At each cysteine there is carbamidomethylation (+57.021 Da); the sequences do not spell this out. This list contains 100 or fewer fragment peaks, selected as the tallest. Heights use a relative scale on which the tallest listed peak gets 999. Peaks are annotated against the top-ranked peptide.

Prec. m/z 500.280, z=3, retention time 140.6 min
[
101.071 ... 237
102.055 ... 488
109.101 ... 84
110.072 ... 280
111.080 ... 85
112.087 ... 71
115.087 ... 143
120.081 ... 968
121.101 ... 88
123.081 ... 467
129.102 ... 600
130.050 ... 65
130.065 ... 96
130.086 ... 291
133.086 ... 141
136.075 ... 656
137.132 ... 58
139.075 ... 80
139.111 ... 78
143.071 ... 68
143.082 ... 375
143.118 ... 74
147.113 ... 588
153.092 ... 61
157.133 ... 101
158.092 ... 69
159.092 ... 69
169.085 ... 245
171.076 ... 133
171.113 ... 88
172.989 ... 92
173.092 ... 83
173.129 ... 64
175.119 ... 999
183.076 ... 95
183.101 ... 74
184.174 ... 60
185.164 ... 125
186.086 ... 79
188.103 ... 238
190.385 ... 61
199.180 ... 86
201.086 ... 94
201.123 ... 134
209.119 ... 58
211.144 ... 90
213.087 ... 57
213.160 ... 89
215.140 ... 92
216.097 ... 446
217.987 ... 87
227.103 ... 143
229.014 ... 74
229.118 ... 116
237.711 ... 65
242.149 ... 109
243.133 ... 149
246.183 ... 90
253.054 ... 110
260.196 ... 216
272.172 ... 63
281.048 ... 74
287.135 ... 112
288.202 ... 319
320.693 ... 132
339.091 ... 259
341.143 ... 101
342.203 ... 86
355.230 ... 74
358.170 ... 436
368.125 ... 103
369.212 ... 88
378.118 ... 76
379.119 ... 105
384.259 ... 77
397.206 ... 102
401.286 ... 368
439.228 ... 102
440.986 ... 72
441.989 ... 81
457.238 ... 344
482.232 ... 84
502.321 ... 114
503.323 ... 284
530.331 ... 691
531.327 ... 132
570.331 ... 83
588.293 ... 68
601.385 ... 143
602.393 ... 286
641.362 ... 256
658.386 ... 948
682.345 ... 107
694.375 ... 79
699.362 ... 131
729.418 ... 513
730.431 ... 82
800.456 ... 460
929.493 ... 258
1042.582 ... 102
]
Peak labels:
101.071 Imm-Q
102.055 Imm-E
112.087 Imm-R-NH3
158.092 y1-NH3
175.119 y1
188.103 a2
216.097 b2
242.149 internal AAV
287.135 b3
288.202 y2
320.693 y5-H2O++
341.143 b4-NH3
342.203 internal VLE
355.230 internal AAVL
358.170 b4
384.259 y3-NH3
401.286 y3
439.228 b5-H2O
457.238 b5
530.331 y4
570.331 b6
641.362 y5-NH3
658.386 y5
682.345 b7-NH3
699.362 b7
729.418 y6
800.456 y7
929.493 y8
1042.582 y9
Candidate sequences: {"NTAAVLEAAQELLR": "near certain, 99%"}
Chemical formula: C64H111N19O22; Calculated mass: 1497.8151 Da; Cleavages seen: 12 of 13; Protein: ATPase family gene 2 protein homolog B (AFG2B, Q9BVQ7); Location: 127-140; Species: Homo sapiens

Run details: The sample was taken from Homo sapiens. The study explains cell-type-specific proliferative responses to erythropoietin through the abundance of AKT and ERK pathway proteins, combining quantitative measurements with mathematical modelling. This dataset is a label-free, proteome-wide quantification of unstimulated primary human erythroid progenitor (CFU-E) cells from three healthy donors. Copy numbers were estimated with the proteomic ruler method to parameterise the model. Cleaved with trypsin. These are HCD spectra.